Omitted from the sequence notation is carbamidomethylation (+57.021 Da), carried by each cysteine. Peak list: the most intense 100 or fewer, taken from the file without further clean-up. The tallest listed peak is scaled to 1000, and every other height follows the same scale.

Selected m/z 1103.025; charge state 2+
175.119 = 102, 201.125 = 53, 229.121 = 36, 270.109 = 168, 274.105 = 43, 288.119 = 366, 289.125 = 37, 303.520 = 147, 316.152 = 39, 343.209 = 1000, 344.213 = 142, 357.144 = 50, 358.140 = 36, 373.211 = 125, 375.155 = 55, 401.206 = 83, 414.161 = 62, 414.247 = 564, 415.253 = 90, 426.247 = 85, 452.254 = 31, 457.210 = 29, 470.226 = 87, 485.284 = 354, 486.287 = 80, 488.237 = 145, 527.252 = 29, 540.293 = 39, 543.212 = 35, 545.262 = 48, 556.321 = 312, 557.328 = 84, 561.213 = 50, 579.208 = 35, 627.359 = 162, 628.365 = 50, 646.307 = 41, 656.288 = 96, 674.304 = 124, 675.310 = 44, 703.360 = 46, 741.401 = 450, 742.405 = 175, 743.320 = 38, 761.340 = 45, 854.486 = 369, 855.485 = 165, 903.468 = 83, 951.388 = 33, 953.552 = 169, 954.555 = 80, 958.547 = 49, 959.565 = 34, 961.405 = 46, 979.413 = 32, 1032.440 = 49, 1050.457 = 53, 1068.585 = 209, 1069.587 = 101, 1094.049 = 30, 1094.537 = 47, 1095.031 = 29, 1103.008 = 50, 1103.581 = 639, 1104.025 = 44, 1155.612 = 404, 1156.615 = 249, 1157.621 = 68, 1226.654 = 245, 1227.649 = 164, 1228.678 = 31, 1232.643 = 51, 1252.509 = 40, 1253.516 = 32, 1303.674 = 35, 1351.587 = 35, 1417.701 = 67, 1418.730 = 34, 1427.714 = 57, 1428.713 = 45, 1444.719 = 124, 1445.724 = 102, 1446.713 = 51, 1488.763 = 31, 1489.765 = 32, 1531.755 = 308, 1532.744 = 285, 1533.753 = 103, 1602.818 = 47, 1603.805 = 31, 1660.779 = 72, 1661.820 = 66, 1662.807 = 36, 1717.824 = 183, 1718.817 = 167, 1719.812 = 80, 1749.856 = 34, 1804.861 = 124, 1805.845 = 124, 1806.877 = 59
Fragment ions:
175.119  y1
343.209  y3
414.247  y4
485.284  y5
556.321  y6
1531.755  y15
1660.779  y16
1717.824  y17
1804.861  y18
288.119  b3
401.206  b4
488.237  b5
545.262  b6
674.304  b7
270.109  b3-H2O
470.226  b5-H2O
527.252  b6-H2O
656.288  b7-H2O
373.211  a4
646.307  a7
201.125  internal LS
229.121  internal DL
274.105  internal SGE
316.152  internal DLS
289.125  b3 iso1
344.213  y3 iso1
415.253  y4 iso1
486.287  y5 iso1
557.328  y6 iso1
675.310  b7 iso1
1718.817  y17 iso1
1719.812  y17 iso2
Top candidate: ATDLSGEAW[Dioxidation]ATDVVNSAAAPAR
Match confidence: 0.75
Also possible: none found
Neutral mass: 2204.035 Da

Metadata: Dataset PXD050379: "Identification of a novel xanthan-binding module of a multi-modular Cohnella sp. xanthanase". The sample derives from Cohnella sp. Conditions of this sample: strain: 56 VKM B-36720; genome: JAZDQE000000000; material: culture supernatant (secretome); extract: in-gel tryptic digest. Protease for the digest: trypsin. Tandem mass spectra were obtained on Q Exactive HF by means of HCD fragmentation.